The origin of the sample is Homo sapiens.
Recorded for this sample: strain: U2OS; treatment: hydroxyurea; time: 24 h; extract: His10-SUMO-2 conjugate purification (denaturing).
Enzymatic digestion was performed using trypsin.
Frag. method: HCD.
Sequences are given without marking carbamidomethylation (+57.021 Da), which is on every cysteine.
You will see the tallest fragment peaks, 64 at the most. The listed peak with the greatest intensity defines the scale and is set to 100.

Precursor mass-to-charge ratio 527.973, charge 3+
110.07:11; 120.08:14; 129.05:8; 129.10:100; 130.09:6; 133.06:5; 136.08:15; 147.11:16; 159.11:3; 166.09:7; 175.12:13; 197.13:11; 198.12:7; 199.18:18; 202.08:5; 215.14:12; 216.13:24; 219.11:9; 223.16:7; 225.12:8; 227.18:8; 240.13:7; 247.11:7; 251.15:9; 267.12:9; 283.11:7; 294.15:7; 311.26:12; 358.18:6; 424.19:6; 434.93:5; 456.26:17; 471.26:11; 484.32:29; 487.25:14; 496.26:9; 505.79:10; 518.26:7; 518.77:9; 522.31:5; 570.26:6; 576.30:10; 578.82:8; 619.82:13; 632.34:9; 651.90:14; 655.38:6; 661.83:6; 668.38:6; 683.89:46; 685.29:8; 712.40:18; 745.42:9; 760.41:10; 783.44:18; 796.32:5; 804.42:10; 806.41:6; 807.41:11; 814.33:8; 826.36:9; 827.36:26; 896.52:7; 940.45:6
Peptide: SKPLM(+15.99)LIAPKPQDK 99%
Mods: oxidation on M5; Calculated mass: 1580.8960 Da; Matched intensity: 42%; Protein match: Activity-dependent neuroprotector homeobox protein (ADNP, Q9H2P0); Residues: 265-278; Organism: Homo sapiens; Precursor neutral mass: 1580.897 Da
What each peak is:
110.07:11 [n/a]; 120.08:14 [n/a]; 129.05:8 [n/a]; 129.10:100 [y1-H2O]; 130.09:6 [y1-NH3]; 133.06:5 [n/a]; 136.08:15 [n/a]; 147.11:16 [y1]; 159.11:3 [n/a]; 166.09:7 [n/a]; 175.12:13 [n/a]; 197.13:11 [n/a]; 198.12:7 [b2-H2O]; 199.18:18 [n/a]; 202.08:5 [n/a]; 215.14:12 [n/a]; 216.13:24 [b2]; 219.11:9 [n/a]; 223.16:7 [n/a]; 225.12:8 [n/a]; 227.18:8 [n/a]; 240.13:7 [n/a]; 247.11:7 [n/a]; 251.15:9 [n/a]; 267.12:9 [n/a]; 283.11:7 [n/a]; 294.15:7 [n/a]; 311.26:12 [n/a]; 358.18:6 [internal-PLM(+15.99)]; 424.19:6 [n/a]; 434.93:5 [n/a]; 456.26:17 [y12+++]; 471.26:11 [internal-PLM(+15.99)L]; 484.32:29 [n/a]; 487.25:14 [y4]; 496.26:9 [n/a]; 505.79:10 [n/a]; 518.26:7 [n/a]; 518.77:9 [n/a]; 522.31:5 [n/a]; 570.26:6 [n/a]; 576.30:10 [n/a]; 578.82:8 [y10++]; 619.82:13 [n/a]; 632.34:9 [n/a]; 651.90:14 [y12-CH4SO++]; 655.38:6 [internal-PLM(+15.99)LIA]; 661.83:6 [n/a]; 668.38:6 [b6-H2O]; 683.89:46 [y12++]; 685.29:8 [n/a]; 712.40:18 [y6]; 745.42:9 [n/a]; 760.41:10 [n/a]; 783.44:18 [y7]; 796.32:5 [n/a]; 804.42:10 [n/a]; 806.41:6 [n/a]; 807.41:11 [n/a]; 814.33:8 [n/a]; 826.36:9 [n/a]; 827.36:26 [n/a]; 896.52:7 [y8]; 940.45:6 [n/a]